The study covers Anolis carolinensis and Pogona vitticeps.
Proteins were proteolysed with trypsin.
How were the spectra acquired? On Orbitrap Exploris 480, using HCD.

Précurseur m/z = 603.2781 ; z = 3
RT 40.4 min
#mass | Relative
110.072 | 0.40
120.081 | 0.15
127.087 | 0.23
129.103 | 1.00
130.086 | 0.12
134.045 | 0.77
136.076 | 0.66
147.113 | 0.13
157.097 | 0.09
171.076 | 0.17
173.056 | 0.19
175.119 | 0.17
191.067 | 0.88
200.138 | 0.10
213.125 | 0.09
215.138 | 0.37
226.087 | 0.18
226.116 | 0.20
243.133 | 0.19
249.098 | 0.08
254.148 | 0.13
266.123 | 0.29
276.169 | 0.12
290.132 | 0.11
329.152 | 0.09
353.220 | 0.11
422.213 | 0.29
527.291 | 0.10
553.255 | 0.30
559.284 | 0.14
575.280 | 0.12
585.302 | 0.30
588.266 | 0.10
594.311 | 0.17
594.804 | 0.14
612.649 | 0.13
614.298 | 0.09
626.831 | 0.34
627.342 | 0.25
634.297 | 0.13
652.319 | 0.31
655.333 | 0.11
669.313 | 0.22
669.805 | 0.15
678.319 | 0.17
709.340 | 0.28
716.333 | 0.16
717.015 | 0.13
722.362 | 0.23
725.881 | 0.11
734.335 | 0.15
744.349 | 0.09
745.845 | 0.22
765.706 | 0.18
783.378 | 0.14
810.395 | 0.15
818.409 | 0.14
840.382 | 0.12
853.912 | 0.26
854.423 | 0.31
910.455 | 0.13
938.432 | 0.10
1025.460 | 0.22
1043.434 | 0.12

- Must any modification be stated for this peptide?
  No modifications to list.

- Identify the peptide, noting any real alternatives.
  HQGVMVGMGQKDSYVGD [99%]

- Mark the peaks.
  110.072  immonium H
129.103  internal GV-CO
134.045  y1
136.076  immonium Y
157.097  internal GV
173.056  y2-H2O
191.067  y2
249.098  b2-NH3
266.123  b2
290.132  y3
422.213  b4
553.255  b5
652.319  b6
669.313  b13-H2O++
669.805  b13-NH3++
678.319  b13++
709.340  b7
734.335  y14-H2O++
840.382  b8
1025.460  b10

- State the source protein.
  Actin alpha cardiac muscle 1 (ACTC1, L7MZF2, Anolis carolinensis), residues 90 to 106; it is shared, with other genes numbering 14.

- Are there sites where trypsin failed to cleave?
  1, namely after K11.

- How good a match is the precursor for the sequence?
  The theoretical value, m/z 603.2749, yields a relative error of +5.3 ppm.